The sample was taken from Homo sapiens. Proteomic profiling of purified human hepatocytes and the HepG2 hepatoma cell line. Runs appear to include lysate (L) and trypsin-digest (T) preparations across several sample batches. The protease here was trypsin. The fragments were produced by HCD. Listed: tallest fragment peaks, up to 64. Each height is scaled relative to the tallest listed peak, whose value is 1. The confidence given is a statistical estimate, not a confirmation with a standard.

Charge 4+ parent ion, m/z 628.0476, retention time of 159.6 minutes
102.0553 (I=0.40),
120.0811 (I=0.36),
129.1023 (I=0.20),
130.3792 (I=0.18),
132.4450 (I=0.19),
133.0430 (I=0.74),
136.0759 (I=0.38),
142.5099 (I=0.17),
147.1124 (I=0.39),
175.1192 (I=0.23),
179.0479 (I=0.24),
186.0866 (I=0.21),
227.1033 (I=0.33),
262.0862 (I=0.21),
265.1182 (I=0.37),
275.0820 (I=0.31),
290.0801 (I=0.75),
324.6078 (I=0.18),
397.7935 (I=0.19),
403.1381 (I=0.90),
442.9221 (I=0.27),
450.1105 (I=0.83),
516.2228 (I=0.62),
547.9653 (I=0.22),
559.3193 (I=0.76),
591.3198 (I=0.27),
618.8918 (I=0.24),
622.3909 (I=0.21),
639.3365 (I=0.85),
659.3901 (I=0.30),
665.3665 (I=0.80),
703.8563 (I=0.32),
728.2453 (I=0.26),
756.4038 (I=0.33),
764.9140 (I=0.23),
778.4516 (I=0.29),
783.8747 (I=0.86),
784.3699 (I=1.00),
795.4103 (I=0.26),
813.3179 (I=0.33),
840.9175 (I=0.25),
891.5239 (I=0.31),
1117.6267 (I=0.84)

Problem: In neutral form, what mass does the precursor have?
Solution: It comes to 2508.161 Da, via (m/z − 1.00728) × 4.

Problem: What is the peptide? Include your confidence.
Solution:
1. C(+57.02)NQIANELC(+57.02)EC(+57.02)PELLGSAFRK (confidence 99%)

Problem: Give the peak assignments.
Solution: imm E = 102.0553, imm F = 120.0811, y1-H2O = 129.1023, a1 = 133.0430, y1 = 147.1124, internal-AN = 186.0866, internal-PE = 227.1033, internal-C(+57.02)E-CO = 262.0862, b2 = 275.0820, internal-C(+57.02)E = 290.0801, b3 = 403.1381, internal-C(+57.02)EC(+57.02) = 450.1105, b4 = 516.2228, y10 2+ = 559.3193, y5-NH3 = 591.3198, y11 2+ = 639.3365, y6 = 665.3665, y12 2+ = 703.8563, y7 = 778.4516, y13 2+ = 783.8747, y13 2+ M+1 = 784.3699, b7-NH3 = 813.3179, y8 = 891.5239, y10 = 1117.6267

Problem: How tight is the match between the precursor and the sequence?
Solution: That is an error of +2.1 ppm, since the calculated m/z is 628.0463.